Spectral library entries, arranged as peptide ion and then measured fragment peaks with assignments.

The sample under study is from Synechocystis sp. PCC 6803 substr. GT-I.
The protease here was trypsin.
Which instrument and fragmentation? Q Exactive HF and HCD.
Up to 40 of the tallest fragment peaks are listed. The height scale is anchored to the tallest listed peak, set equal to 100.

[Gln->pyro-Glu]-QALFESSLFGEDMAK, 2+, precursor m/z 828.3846
[120.081,100] [immonium F];
[129.102,3] [y1-H2O];
[147.113,7] [y1];
[211.380,4];
[218.150,7] [y2];
[221.129,10];
[233.165,6] [internal-LF-CO];
[249.123,9] [internal-FE-CO];
[261.160,5] [internal-LF];
[268.166,4] [a3];
[277.118,33] [internal-FE];
[296.161,15] [b3];
[346.140,4] [internal-FES-H2O];
[349.190,10] [y3];
[364.150,14] [internal-FES];
[390.202,8] [internal-LFE];
[415.234,17] [a4];
[441.199,3];
[443.229,28] [b4];
[449.166,3] [internal-FGED];
[464.217,14] [y4];
[572.271,21] [b5];
[593.259,4] [y5];
[650.281,34] [y6];
[659.302,5] [b6];
[710.314,5];
[728.326,3] [b7-H2O];
[797.350,38] [y7];
[821.520,5];
[823.516,3];
[910.433,15] [y8];
[997.466,22] [y9];
[1066.492,3] [y10-H2O];
[1084.498,47] [y10];
[1092.573,9];
[1115.522,3];
[1179.610,5];
[1195.528,8] [y11-H2O];
[1213.540,22] [y11];
[1360.603,3] [y12]
Probability correct: 99%

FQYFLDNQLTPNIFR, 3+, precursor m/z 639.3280
[136.076,6] [immonium Y];
[165.102,19];
[175.119,10] [y1];
[183.149,9];
[187.144,4];
[211.144,11];
[212.103,7] [internal-PN];
[230.077,9] [internal-DN];
[243.109,5] [internal-NQ];
[259.108,10] [b2-NH3];
[276.134,41] [b2];
[280.166,5];
[283.144,7] [internal-YF-CO];
[311.139,9] [internal-YF];
[322.187,7] [y2];
[323.687,20] [y5^2];
[324.228,13];
[325.187,5] [internal-PNI];
[374.211,5] [y6^2];
[435.272,5] [y3];
[437.312,13];
[439.198,19] [b3];
[532.291,6] [y4-NH3];
[549.314,9] [y4];
[550.397,5];
[558.272,5] [a4];
[586.266,11] [b4];
[629.340,4] [y5-NH3];
[646.367,100] [y5];
[699.349,8] [b5];
[703.389,11];
[715.410,20];
[747.415,61] [y6];
[781.352,5];
[814.378,7] [b6];
[842.487,5] [y7-H2O];
[853.438,4];
[860.499,32] [y7];
[1039.456,5] [b8-NH3];
[1056.478,7] [b8]
Probability correct: 99%

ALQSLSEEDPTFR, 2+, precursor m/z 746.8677
[157.134,33] [a2];
[171.077,3];
[175.119,8] [y1];
[185.129,22] [b2];
[198.088,11] [internal-QS-H2O];
[199.072,5] [internal-SE-H2O];
[216.098,12] [internal-QS];
[217.083,3] [internal-SE];
[237.123,3];
[242.150,9] [internal-LQ];
[254.150,8];
[272.161,4];
[294.145,3];
[311.171,9] [internal-LQS-H2O];
[312.155,3];
[313.187,18] [b3];
[329.182,6] [internal-LQS];
[355.197,3];
[357.177,3];
[367.234,7];
[381.249,4];
[382.208,21] [b4-H2O];
[400.219,14] [b4];
[467.297,3];
[485.307,5];
[495.293,6] [b5-H2O];
[503.261,3] [y4-NH3];
[520.288,94] [y4];
[635.315,16] [y5];
[636.797,4];
[645.802,19] [y11-H2O^2];
[764.358,19] [y6];
[893.400,25] [y7];
[962.422,4] [y8-H2O];
[980.432,100] [y8];
[1093.517,26] [y9];
[1162.538,5] [y10-H2O];
[1180.548,58] [y10];
[1291.585,7] [y11-NH3];
[1308.606,9] [y11]
Probability correct: 99%

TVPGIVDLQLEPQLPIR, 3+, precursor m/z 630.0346
[155.082,8] [internal-PG];
[173.129,55] [a2];
[175.119,5] [y1];
[197.129,3] [internal-VP];
[201.124,16] [b2];
[215.139,3] [internal-LE-CO];
[226.119,8] [internal-PQ];
[240.170,3];
[242.150,4] [internal-LQ];
[243.134,6] [internal-LE];
[268.166,12] [internal-PGI];
[337.151,4];
[339.203,3] [internal-PQL];
[339.239,5];
[353.716,3] [y6-NH3^2];
[357.177,4] [internal-DLQ];
[362.205,5];
[362.229,31] [y6^2];
[367.234,12] [internal-VPGI];
[368.230,4] [y3-NH3];
[385.256,19] [y3];
[436.256,6] [internal-PQLP];
[464.251,10];
[482.261,25] [internal-PGIVD];
[498.340,11] [y4];
[567.351,3] [b6];
[577.333,4];
[595.346,8] [y10-NH3^2];
[612.373,8];
[626.399,7] [y5];
[723.456,100] [y6];
[834.484,3] [y7-H2O];
[836.488,11];
[844.493,3] [y15^2];
[852.495,20] [y7];
[965.585,18] [y8];
[1093.637,7] [y9];
[1206.720,5] [y10];
[1321.750,6] [y11];
[1420.819,3] [y12]
Probability correct: 99%